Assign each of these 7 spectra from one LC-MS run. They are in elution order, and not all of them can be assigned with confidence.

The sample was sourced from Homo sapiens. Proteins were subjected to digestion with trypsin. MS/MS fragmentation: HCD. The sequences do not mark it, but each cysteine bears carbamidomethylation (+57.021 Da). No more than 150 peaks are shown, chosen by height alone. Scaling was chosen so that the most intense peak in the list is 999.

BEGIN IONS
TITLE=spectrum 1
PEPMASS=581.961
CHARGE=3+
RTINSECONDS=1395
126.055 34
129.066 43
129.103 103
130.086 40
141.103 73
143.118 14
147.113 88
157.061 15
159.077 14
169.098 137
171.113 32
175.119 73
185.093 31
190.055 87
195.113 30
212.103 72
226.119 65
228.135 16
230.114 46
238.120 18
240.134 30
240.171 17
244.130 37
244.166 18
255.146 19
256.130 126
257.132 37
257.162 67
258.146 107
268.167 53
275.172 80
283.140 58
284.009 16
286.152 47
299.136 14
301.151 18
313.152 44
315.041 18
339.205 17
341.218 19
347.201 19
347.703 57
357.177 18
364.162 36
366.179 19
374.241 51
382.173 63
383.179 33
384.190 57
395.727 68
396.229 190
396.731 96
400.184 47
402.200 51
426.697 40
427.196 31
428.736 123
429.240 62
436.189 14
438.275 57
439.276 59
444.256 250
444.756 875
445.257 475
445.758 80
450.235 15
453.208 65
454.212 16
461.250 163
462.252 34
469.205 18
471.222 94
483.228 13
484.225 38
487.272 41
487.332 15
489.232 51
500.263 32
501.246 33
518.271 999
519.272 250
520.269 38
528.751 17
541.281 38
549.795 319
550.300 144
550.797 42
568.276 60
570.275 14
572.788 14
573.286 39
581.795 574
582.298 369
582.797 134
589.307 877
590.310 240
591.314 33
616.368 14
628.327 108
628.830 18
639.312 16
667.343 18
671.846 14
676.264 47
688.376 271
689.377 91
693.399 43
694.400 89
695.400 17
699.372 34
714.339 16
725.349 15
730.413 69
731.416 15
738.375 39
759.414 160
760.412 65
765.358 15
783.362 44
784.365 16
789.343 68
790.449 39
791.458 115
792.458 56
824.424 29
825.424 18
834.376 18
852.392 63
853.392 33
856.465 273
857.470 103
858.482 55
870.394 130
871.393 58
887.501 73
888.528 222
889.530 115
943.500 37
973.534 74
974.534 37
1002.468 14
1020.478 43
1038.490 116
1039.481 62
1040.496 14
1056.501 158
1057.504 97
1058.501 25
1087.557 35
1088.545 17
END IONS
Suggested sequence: AGTATSPAGSSPAVAGGTQR
Conf.: 99%
Lower-ranked matches: none
Calculated monoisotopic mass: 1742.8547 Da
Intensity explained: 47%
Bond coverage: 15 of 19
Order not shown by the fragments: A1-G2, P7-A8, G17-Q19
Fragment matches: 518.271: y5; 589.307: y6; 856.465: y9; 688.376: y7; 519.272: y5 13C; 590.310: y6 13C; 461.250: y4; 759.414: y8; 1056.501: b13; 169.098: int PA; 870.394: b11-H2O; 256.130: int SPA; 428.736: y9++; 1038.490: b13-H2O; 628.327: y14++; 857.470: y9 13C; 1057.504: b13 13C; 471.222: b6-H2O; 689.377: y7 13C; 141.103: int PA-CO; 175.119: y1; 212.103: b3-H2O; 226.119: int PAG; 760.412: y8 13C; 429.240: y9++ 13C; 568.276: b7-H2O; 871.393: b11-H2O 13C; 283.140: b4-H2O; 384.190: b5-H2O; 268.167: int PAV; 489.232: b6; 402.200: b5; 400.184: int PAGSS; 286.152: y2-NH3; 230.114: b3; 783.362: b10-H2O; 313.152: int SPAG; 129.066: b2; 257.132: int SPA 13C; 943.500: y10; 1087.557: y12; 462.252: y4 13C; 501.246: y5-NH3; 591.314: y6 13C2; 171.113: int AV; 500.263: y5-H2O; 185.093: int SP; 1058.501: b13 13C2; 301.151: b4; 628.830: y14++ 13C; 238.120: int SPA-H2O; 357.177: int ATSP; 339.205: int PAVA; 784.365: b10-H2O 13C; 714.339: b9; 639.312: b8-H2O; 228.135: int VAG; 143.118: int AV-CO; 159.077: int GT; 671.846: y15++
Apparently also in the isolation window: SSVPPPSAPPPK, charge 2, m/z 580.82; its peaks: 147.113: y1; 244.166: y2; 341.218: y3; 438.275: y4; 693.399: y7; 790.449: y8; 887.501: y9

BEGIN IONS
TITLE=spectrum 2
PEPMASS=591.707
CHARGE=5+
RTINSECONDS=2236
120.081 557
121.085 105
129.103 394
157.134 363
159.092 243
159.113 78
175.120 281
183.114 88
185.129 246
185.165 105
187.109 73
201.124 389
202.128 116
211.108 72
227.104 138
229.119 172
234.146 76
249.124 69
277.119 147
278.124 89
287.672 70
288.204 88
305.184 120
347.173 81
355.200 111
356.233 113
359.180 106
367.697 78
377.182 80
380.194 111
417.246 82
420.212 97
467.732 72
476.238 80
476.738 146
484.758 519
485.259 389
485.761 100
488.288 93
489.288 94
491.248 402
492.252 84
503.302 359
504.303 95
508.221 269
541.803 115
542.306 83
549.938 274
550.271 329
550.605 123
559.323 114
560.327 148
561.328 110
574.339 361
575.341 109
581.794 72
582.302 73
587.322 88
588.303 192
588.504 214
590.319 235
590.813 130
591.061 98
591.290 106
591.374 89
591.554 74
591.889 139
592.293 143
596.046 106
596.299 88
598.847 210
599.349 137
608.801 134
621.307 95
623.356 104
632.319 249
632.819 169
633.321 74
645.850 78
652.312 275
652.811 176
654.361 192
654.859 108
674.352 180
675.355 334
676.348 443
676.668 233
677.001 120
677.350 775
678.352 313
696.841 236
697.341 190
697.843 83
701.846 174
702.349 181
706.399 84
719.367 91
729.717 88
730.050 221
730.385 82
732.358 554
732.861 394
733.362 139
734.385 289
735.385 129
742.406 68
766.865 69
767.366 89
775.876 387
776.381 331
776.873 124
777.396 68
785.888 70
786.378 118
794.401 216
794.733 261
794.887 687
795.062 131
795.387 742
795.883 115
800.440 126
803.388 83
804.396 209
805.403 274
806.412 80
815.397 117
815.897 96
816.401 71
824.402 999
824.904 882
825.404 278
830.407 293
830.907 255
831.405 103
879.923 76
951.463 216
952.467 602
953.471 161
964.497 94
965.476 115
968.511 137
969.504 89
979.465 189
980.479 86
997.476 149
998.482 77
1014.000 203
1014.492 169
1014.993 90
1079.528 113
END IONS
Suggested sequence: KVQFAPEKPGPQPSAETTRHFLMSDR
Conf.: 99%
Lower-ranked matches: none
Calculated monoisotopic mass: 2953.4869 Da
Intensity explained: 40%
Bond coverage: 18 of 25
Order not shown by the fragments: K1-Q3, P6-E7, P11-Q12, T18-H20, S24-D25
Fragment matches: 824.402: y14++; 824.904: y14++ 13C; 120.081: immonium F; 732.358: y12++; 732.861: y12++ 13C; 775.876: y13++; 574.339: b5; 503.302: b4; 776.381: y13++ 13C; 550.271: y14+++ 13C; 175.120: y1; 825.404: y14++ 13C2; 549.938: y14+++; 508.221: y4; 794.733: y21+++ 13C; 632.319: y10++; 696.841: y11++; 730.050: b20+++ 13C; 794.401: y21+++; 588.504: p-NH3^5 13C; 1014.000: y18++; 588.303: p-NH3^5; 654.361: b12++; 697.341: y11++ 13C; 632.819: y10++ 13C; 733.362: y12++ 13C2; 795.062: y21+++ 13C2; 800.440: b7; 550.605: y14+++ 13C2; 815.397: y14-H2O++; 541.803: b10++; 965.476: y17++; 356.233: b3; 355.200: int PEK; 380.194: int PGPQ; 575.341: b5 13C; 654.859: b12++ 13C; 121.085: immonium F 13C; 815.897: y14-H2O++ 13C; 621.307: y5; 504.303: b4 13C; 767.366: y13-NH3++; 729.717: b20+++; 542.306: b10++ 13C; 697.843: y11++ 13C2; 730.385: b20+++ 13C2; 347.173: int QFA; 377.182: y3; 645.850: b12-NH3++; 879.923: y15-NH3++; 633.321: y10++ 13C2; 581.794: y9++; 816.401: y14-H2O++ 13C2; 287.672: b5++; 766.865: y13-H2O++

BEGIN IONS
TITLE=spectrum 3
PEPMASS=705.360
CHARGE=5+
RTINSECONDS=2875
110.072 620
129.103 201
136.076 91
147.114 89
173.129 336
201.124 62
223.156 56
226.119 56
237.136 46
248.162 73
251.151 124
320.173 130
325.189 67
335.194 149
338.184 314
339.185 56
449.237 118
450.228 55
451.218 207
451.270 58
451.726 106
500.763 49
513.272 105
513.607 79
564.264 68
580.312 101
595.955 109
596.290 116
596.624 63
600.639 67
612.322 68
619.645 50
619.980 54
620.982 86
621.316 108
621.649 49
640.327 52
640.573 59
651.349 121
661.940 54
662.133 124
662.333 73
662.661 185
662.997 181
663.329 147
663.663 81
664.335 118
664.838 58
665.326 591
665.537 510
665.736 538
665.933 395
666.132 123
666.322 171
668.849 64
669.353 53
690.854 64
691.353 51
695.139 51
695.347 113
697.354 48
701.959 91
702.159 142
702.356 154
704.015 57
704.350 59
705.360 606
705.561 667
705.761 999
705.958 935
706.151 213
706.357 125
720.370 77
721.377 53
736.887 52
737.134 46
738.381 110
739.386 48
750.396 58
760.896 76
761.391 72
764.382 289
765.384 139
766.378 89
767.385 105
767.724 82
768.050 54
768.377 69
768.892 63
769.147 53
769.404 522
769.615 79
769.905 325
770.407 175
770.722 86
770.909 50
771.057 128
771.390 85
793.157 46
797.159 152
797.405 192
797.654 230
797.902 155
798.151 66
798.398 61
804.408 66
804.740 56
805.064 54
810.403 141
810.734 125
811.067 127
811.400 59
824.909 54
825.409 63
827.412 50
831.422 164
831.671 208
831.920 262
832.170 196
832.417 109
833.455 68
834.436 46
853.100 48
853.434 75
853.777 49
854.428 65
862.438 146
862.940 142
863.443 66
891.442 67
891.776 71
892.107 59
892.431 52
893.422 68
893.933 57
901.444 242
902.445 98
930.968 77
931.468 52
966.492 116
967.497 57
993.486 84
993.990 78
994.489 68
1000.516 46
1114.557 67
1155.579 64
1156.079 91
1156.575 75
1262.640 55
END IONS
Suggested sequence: SLHLEASLDKELYYHGEPLNVNVHVTN[+0.9840]NSTK
Conf.: 80%
Lower-ranked matches: SLHLEASLDKELYYHGEPLNVNVHVTNN[+0.9840]STK [20%]
Same sequence; the site is what is uncertain.
Fragment matches, taking the likeliest candidate: 705.761: p^5 13C2; 705.958: p^5 13C3; 705.561: p^5 13C; 110.072: immonium H; 705.360: p^5; 769.404: y14++; 173.129: a2; 769.905: y14++ 13C; 338.184: b3; 764.382: y7; 831.920: b14++; 901.444: y8; 129.103: y1-H2O; 662.661: b17+++; 662.997: b17+++ 13C; 770.407: y14++ 13C2; 702.356: p-NH3^5 13C2; 335.194: y3; 663.329: b17+++ 13C2; 862.438: y16++; 702.159: p-NH3^5 13C; 862.940: y16++ 13C; 810.403: y21+++; 765.384: y7 13C; 320.173: b3-H2O; 771.057: b20+++ 13C; 811.067: y21+++ 13C2; 810.734: y21+++ 13C; 251.151: int LH; 651.349: b6; 449.237: y4; 966.492: b9; 738.381: b7; 832.417: b14++ 13C; 621.316: y17+++ 13C; 767.385: y20+++; 513.272: y14+++; 580.312: b5; 902.445: y8 13C; 701.959: p-NH3^5; 1156.079: b20++ 13C; 136.076: immonium Y; 147.114: y1; 620.982: y17+++; 770.722: b20+++; 771.390: b20+++ 13C2; 993.486: b17++; 767.724: y20+++ 13C; 663.663: b17+++ 13C3; 513.607: y14+++ 13C; 993.990: b17++ 13C; 930.968: y17++; 720.370: b7-H2O; 760.896: y14-NH3++; 853.434: y22+++ 13C; 1156.575: b20++ 13C2; 248.162: y2; 891.776: y23+++ 13C; 612.322: b11++; 833.455: b8-H2O; 994.489: b17++ 13C2; 564.264: y5; 1114.557: y10; 325.189: int PLN; 600.639: b15+++; 891.442: y23+++; 863.443: y16++ 13C2; 1155.579: b20++; 825.409: y15-NH3++; 201.124: b2; 811.400: y21+++ 13C3; 892.107: y23+++ 13C2; 750.396: b13++; 451.270: b4; 967.497: b9 13C; 223.156: int LH-CO; 339.185: b3 13C; 619.980: b16+++ 13C; 721.377: b7-H2O 13C; 931.468: y17++ 13C; 770.909: y14++ 13C3; 619.645: b16+++; 500.763: y9++; 621.649: y17+++ 13C2; 739.386: b7 13C; 853.100: y22+++; 237.136: int VH; 1000.516: y9

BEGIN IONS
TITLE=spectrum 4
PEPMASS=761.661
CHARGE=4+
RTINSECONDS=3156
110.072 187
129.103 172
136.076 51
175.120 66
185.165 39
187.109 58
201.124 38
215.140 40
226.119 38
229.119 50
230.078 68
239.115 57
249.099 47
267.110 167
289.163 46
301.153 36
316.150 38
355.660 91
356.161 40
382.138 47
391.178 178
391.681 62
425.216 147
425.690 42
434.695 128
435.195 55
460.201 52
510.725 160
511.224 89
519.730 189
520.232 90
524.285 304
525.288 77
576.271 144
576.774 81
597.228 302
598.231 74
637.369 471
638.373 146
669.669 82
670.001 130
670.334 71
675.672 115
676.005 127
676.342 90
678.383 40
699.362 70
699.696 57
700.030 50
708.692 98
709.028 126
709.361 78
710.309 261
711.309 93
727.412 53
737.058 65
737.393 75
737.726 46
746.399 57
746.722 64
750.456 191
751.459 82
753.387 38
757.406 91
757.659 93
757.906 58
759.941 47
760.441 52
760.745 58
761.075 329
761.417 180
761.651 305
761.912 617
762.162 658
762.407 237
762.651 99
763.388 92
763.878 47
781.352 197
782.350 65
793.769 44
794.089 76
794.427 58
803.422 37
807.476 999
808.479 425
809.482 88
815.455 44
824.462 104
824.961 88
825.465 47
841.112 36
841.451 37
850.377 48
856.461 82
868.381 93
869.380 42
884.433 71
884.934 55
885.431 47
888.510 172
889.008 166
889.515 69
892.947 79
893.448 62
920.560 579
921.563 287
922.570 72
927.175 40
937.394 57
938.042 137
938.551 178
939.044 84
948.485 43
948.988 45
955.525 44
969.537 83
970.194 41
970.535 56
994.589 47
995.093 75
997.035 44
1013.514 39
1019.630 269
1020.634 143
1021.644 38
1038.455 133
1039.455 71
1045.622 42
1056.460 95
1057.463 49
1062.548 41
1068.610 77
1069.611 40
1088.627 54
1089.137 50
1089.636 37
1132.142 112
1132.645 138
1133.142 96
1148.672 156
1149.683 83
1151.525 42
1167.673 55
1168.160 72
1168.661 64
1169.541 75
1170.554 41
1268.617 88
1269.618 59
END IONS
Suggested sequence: HEDTNLASSTIVKEGANKEVLGILVSYR
Conf.: 99%
Lower-ranked matches: none
Calculated monoisotopic mass: 3042.5986 Da
Intensity explained: 68%
Bond coverage: 21 of 27
Order not shown by the fragments: H1-E2, T4-N5, S9-T10, G15-N17, S26-Y27
Fragment matches: 807.476: y7; 920.560: y8; 637.369: y5; 808.479: y7 13C; 524.285: y4; 597.228: b5; 921.563: y8 13C; 1019.630: y9; 710.309: b6; 781.352: b7; 750.456: y6; 519.730: b10-H2O++; 110.072: immonium H; 938.551: y17++ 13C; 391.178: b7++; 888.510: y16++; 267.110: b2; 889.008: y16++ 13C; 1148.672: y10; 425.216: y3; 638.373: y5 13C; 576.271: b11-H2O++; 1020.634: y9 13C; 1132.645: y21++ 13C; 938.042: y17++; 1038.455: b10-H2O; 434.695: b8++; 676.005: b19+++ 13C; 709.028: b20+++ 13C; 675.672: b19+++; 1132.142: y21++; 824.462: y15++; 708.692: b20+++; 1133.142: y21++ 13C2; 1056.460: b10; 757.659: p-NH3++++ 13C; 868.381: b8; 711.309: b6 13C; 763.388: b14++; 757.406: p-NH3++++; 355.660: b6++; 676.342: b19+++ 13C2; 520.232: b10-H2O++ 13C; 824.961: y15++ 13C; 1268.617: b12; 809.482: y7 13C2; 939.044: y17++ 13C2; 1149.683: y10 13C; 751.459: y6 13C; 576.774: b11-H2O++ 13C; 709.361: b20+++ 13C2; 525.288: y4 13C; 995.093: y18++ 13C; 1169.541: b11; 598.231: b5 13C; 922.570: y8 13C2; 1039.455: b10-H2O 13C; 884.433: b17++; 889.515: y16++ 13C2; 175.120: y1; 782.350: b7 13C; 391.681: b7++ 13C; 1269.618: b12 13C; 187.109: int VS; 757.906: p-NH3++++ 13C2; 239.115: a2; 884.934: b17++ 13C; 1167.673: y22++; 435.195: b8++ 13C; 1088.627: y20++; 760.441: y14++ 13C; 136.076: immonium Y; 229.119: int EV; 1089.137: y20++ 13C; 1057.463: b10 13C; 850.377: b8-H2O; 249.099: b2-H2O; 382.138: b3; 994.589: y18++; 885.431: b17++ 13C2; 825.465: y15++ 13C2; 759.941: y14++; 948.988: b18++ 13C; 815.455: y15-H2O++; 948.485: b18++; 869.380: b8 13C; 425.690: b8-H2O++; 1062.548: b20++; 1170.554: b11 13C; 356.161: b6++ 13C; 215.140: int TI; 1021.644: y9 13C2; 201.124: int EV-CO; 1089.636: y20++ 13C2

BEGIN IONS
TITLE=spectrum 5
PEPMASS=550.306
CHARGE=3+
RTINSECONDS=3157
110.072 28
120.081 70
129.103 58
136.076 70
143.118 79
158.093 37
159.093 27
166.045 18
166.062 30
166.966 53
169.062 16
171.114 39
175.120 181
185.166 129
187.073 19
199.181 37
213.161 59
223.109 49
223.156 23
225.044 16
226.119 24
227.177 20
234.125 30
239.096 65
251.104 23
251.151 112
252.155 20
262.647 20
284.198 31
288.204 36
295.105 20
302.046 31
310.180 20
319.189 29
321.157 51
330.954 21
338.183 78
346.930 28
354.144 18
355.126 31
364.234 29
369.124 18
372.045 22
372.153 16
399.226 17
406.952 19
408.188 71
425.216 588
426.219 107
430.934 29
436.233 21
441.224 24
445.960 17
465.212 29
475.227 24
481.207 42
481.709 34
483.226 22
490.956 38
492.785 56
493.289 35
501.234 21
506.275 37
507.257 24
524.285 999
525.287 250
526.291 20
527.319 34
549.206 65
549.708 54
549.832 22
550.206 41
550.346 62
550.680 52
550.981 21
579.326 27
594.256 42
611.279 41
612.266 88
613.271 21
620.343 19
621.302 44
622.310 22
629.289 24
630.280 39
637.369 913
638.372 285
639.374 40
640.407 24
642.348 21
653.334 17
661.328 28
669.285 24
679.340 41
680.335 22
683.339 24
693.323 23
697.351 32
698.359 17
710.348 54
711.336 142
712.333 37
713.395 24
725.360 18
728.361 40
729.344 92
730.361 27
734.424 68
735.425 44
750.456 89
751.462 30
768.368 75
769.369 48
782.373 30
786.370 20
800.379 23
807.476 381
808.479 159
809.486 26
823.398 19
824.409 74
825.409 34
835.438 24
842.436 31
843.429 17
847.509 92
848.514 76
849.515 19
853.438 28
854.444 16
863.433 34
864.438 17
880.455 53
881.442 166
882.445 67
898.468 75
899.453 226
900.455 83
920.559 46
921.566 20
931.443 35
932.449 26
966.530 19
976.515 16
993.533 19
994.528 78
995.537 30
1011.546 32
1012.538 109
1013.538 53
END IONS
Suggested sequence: EGAN[+0.9840]KEVLGILVSYR
Conf.: 99%
Lower-ranked matches: none
Calculated monoisotopic mass: 1647.8832 Da
Intensity explained: 68%
Bond coverage: 11 of 14
Order not shown by the fragments: E1-G2, A3-K5
Fragment matches: 524.285: y4; 637.369: y5; 425.216: y3; 807.476: y7; 638.372: y5 13C; 525.287: y4 13C; 899.453: b9; 175.120: y1; 881.442: b9-H2O; 808.479: y7 13C; 711.336: b7-H2O; 185.166: int VL-CO; 1012.538: b10; 426.219: y3 13C; 729.344: b7; 750.456: y6; 612.266: b6-H2O; 900.455: b9 13C; 143.118: int LG-CO; 338.183: y2; 994.528: b10-H2O; 824.409: b8-H2O; 408.188: y3-NH3; 136.076: immonium Y; 882.445: b9-H2O 13C; 213.161: int VL; 1013.538: b10 13C; 321.157: y2-NH3; 223.109: int SY-CO; 920.559: y8; 639.374: y5 13C2; 630.280: b6; 171.114: int LG; 712.333: b7-H2O 13C; 199.181: int IL-CO; 158.093: y1-NH3; 506.275: y4-H2O; 825.409: b8-H2O 13C; 842.436: b8; 284.198: int LGI; 355.126: b4-H2O; 995.537: b10-H2O 13C; 751.462: y6 13C; 319.189: y5++; 809.486: y7 13C2; 441.224: b9-H2O++; 507.257: y4-NH3; 251.104: int SY; 483.226: b5-H2O; 501.234: b5; 613.271: b6-H2O 13C; 227.177: int IL; 262.647: y4++; 526.291: y4 13C2; 310.180: y5-H2O++; 921.566: y8 13C; 620.343: y5-NH3; 187.073: b2; 399.226: int EVLG; 169.062: b2-H2O

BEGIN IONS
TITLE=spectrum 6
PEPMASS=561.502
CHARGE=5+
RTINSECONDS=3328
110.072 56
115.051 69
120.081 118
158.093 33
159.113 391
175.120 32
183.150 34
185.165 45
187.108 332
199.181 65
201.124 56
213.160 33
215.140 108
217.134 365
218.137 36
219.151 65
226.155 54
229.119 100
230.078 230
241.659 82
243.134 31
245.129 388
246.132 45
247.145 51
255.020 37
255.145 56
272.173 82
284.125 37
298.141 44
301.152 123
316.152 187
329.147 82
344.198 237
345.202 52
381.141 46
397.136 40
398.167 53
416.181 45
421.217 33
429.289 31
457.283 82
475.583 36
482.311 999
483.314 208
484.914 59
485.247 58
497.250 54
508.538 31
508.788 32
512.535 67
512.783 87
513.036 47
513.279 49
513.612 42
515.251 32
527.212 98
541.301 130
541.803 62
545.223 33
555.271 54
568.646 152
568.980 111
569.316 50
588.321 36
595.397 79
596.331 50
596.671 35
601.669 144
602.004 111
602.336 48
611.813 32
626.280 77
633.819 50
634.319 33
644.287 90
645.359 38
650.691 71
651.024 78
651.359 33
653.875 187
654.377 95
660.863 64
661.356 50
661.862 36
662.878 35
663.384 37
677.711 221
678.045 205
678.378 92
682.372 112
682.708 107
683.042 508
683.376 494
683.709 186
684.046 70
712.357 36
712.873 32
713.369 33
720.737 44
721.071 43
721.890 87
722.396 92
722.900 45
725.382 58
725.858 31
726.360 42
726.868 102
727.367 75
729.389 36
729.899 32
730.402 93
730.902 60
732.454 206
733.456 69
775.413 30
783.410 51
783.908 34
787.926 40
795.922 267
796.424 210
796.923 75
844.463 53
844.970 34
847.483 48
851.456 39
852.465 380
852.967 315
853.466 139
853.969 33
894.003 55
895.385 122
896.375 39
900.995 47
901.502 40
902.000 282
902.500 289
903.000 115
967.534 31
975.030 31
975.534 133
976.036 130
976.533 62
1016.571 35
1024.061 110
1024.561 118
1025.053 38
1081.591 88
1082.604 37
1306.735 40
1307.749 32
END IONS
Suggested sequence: GGDVSVELPFVLM[+15.9949]HPKPHDHIPLPR
Conf.: 99%
Lower-ranked matches: none
Calculated monoisotopic mass: 2802.4639 Da
Intensity explained: 75%
Bond coverage: 19 of 24
Order not shown by the fragments: M13-H14, P15-K16, P17-H18, P22-L23
Fragment matches: 482.311: y4; 683.042: y17+++; 683.376: y17+++ 13C; 159.113: int VS-CO; 245.129: int PF; 852.465: y14++; 217.134: int PF-CO; 187.108: int VS; 852.967: y14++ 13C; 902.500: y15++ 13C; 902.000: y15++; 795.922: y13++; 344.198: int PFV; 230.078: b3; 796.424: y13++ 13C; 483.314: y4 13C; 732.454: y6; 316.152: int SVE; 653.875: y11++; 683.709: y17+++ 13C2; 568.646: y14+++; 601.669: y15+++; 853.466: y14++ 13C2; 975.534: y16++; 541.301: y9++; 976.036: y16++ 13C; 301.152: a4; 120.081: immonium F; 1024.561: y17++ 13C; 903.000: y15++ 13C2; 568.980: y14+++ 13C; 602.004: y15+++ 13C; 1024.061: y17++; 215.140: int EL-CO; 229.119: int VE; 654.377: y11++ 13C; 644.287: b7; 1081.591: y9; 329.147: b4; 272.173: y2; 457.283: int LPFV; 241.659: y4++; 595.397: y5; 651.024: y16+++ 13C; 626.280: b7-H2O; 796.923: y13++ 13C2; 650.691: y16+++; 684.046: y17+++ 13C3; 115.051: b2; 733.456: y6 13C; 219.151: int FV-CO; 976.533: y16++ 13C2; 541.803: y9++ 13C; 110.072: immonium H; 201.124: int VE-CO; 255.145: y2-NH3; 226.155: int PK; 398.167: b5-H2O; 345.202: int PFV 13C; 247.145: int FV; 569.316: y14+++ 13C2; 602.336: y15+++ 13C2; 847.483: y7; 416.181: b5; 246.132: int PF 13C; 185.165: int VL-CO; 720.737: y18+++; 298.141: int SVE-H2O; 721.071: y18+++ 13C; 1306.735: y11; 645.359: y11-NH3++; 1082.604: y9 13C; 712.357: int PKPHDH; 218.137: int PF-CO 13C; 213.160: int VL; 158.093: y1-NH3; 651.359: y16+++ 13C2; 853.969: y14++ 13C3; 175.120: y1; 515.251: b6; 1307.749: y11 13C; 243.134: int EL

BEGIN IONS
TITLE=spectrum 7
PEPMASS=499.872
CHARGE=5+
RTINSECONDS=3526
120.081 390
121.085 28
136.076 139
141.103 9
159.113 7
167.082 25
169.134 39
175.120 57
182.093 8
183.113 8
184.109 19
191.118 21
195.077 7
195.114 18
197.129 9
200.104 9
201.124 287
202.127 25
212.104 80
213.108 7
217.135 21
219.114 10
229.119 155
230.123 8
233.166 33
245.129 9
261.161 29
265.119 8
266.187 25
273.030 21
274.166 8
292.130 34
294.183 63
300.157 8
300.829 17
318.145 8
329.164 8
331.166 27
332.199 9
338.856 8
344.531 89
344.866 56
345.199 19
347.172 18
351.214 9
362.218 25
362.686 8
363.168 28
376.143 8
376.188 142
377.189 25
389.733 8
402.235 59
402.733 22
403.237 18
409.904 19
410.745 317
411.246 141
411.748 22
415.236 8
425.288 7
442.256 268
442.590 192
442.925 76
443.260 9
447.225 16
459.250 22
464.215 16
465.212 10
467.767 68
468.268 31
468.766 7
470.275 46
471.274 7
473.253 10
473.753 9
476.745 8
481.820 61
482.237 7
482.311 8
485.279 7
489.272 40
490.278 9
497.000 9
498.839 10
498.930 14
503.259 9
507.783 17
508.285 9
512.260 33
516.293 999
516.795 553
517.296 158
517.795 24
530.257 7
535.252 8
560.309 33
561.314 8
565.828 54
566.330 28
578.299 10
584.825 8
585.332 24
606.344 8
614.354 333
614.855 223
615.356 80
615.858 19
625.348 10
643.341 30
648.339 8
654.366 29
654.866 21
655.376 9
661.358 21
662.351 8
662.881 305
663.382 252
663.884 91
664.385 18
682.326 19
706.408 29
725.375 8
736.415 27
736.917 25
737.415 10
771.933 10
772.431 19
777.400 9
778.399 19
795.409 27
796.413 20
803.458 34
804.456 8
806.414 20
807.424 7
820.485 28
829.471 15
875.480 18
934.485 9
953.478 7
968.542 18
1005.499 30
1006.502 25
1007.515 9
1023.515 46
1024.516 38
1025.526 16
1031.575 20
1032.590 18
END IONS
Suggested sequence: DLFIATYQAFPPVPNPPRPPTR picked at isotope +1
Conf.: 90%
Lower-ranked matches: none
Calculated monoisotopic mass: 2493.3169 Da
Intensity explained: 90%
Bond coverage: 16 of 21
Order not shown by the fragments: D1-L2, Y7-Q8, P17-R18, P19-T21
Fragment matches: 516.293: y9++; 516.795: y9++ 13C; 120.081: immonium F; 614.354: y11++; 410.745: y7++; 662.881: y12++; 201.124: a2; 442.256: y12+++; 663.382: y12++ 13C; 614.855: y11++ 13C; 442.590: y12+++ 13C; 517.296: y9++ 13C2; 229.119: b2; 376.188: b3; 411.246: y7++ 13C; 136.076: immonium Y; 663.884: y12++ 13C2; 344.531: y9+++; 615.356: y11++ 13C2; 212.104: int PN; 442.925: y12+++ 13C2; 467.767: y8++; 294.183: int PPV; 402.235: y7-NH3++; 175.120: y1; 344.866: y9+++ 13C; 565.828: y10++; 1023.515: b9; 470.275: y4; 489.272: b4; 169.134: int PV-CO; 1024.516: b9 13C; 292.130: int YQ; 803.458: y7-NH3; 560.309: b5; 233.166: int LF-CO; 468.268: y8++ 13C; 1005.499: b9-H2O; 706.408: y6-NH3; 261.161: int LF; 654.366: y12-NH3++; 121.085: immonium F 13C; 566.330: y10++ 13C; 820.485: y7; 363.168: int YQA; 736.415: y13++; 1006.502: b9-H2O 13C; 202.127: a2 13C; 377.189: b3 13C; 736.917: y13++ 13C; 362.218: y6++; 517.795: y9++ 13C3; 459.250: y8-NH3++; 402.733: y7-NH3++ 13C; 411.748: y7++ 13C2; 191.118: int AF-CO; 217.135: int FP-CO; 654.866: y12-NH3++ 13C; 661.358: b6; 806.414: b7-H2O; 1031.575: y9; 772.431: y14++ 13C; 184.109: int PN-CO; 345.199: y9+++ 13C2; 615.858: y11++ 13C3; 409.904: y11+++; 664.385: y12++ 13C3; 195.114: int PP; 347.172: int QAF; 403.237: y7-NH3++ 13C2; 507.783: y9-NH3++; 464.215: int ATYQ; 1025.526: b9 13C2; 737.415: y13++ 13C2; 771.933: y14++; 219.114: int AF; 508.285: y9-NH3++ 13C; 245.129: int FP; 443.260: y12+++ 13C3; 351.214: int PPR; 332.199: int FIA; 490.278: b4 13C; 197.129: int PV; 200.104: int QA; 265.119: int TY; 561.314: b5 13C; 230.123: b2 13C; 274.166: y7+++; 804.456: y7-NH3 13C; 807.424: b7-H2O 13C; 471.274: y4 13C; 468.766: y8++ 13C2; 213.108: int PN 13C